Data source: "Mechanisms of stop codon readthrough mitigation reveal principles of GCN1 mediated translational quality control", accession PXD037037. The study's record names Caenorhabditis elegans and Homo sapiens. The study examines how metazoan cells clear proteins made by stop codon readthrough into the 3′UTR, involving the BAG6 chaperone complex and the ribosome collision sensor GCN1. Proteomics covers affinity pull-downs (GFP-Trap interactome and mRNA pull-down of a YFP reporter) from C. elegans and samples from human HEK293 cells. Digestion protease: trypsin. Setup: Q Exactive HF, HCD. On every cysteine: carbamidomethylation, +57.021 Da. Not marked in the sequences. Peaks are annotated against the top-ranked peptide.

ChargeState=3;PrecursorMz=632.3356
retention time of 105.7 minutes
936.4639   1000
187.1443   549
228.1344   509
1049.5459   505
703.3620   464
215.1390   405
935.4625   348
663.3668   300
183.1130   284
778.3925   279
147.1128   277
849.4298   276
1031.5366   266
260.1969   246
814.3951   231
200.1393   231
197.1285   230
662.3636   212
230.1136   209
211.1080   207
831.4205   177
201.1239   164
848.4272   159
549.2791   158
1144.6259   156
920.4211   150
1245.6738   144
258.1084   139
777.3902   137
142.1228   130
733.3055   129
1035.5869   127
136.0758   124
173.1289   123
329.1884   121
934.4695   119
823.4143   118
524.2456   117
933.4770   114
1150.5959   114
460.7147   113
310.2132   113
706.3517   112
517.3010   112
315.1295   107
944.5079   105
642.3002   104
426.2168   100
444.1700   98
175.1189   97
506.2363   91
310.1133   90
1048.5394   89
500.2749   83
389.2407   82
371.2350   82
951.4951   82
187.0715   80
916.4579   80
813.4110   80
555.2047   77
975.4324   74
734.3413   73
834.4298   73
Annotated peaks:
| m/z | ion |
|---|---|
| 147.11 | y1+ |
| 260.20 | y2+ |
| 389.24 | y3+ |
| 517.30 | y4+ |
| 703.36 | y6+ |
| 831.42 | y7+ |
| 944.51 | y8+ |
| 1031.54 | y9+ |
| 1144.63 | y10+ |
| 1245.67 | y11+ |
| 834.43 | y15++ |
| 228.13 | b2+ |
| 951.50 | b9+ |
| 371.24 | y3-H2O+ |
| 500.27 | y4-NH3+ |
| 813.41 | y7-H2O+ |
| 814.40 | y7-NH3+ |
| 211.11 | b2-NH3+ |
| 734.34 | b7-NH3+ |
| 933.48 | b9-H2O+ |
| 934.47 | b9-NH3+ |
| 200.14 | a2+ |
| 310.11 | int(DGH) |
| 315.13 | int(QGE) |
| 444.17 | int(GEQE) |
Proposed peptide: INLDGHTLSIQGEQELK
Confidence in the match: very strong
Modifications: none
Molecular formula: C81H135N23O29
Precursor mass error: +2.8 ppm
Likely interfering peptide: LTISADLGYGPR, charge 2, m/z 631.84; its peaks: y1+ 175.12, b2+ 215.14, y5+ 549.28, y6+ 662.36, y7+ 777.39, y8+ 848.43, y9+ 935.46, y10+ 1048.54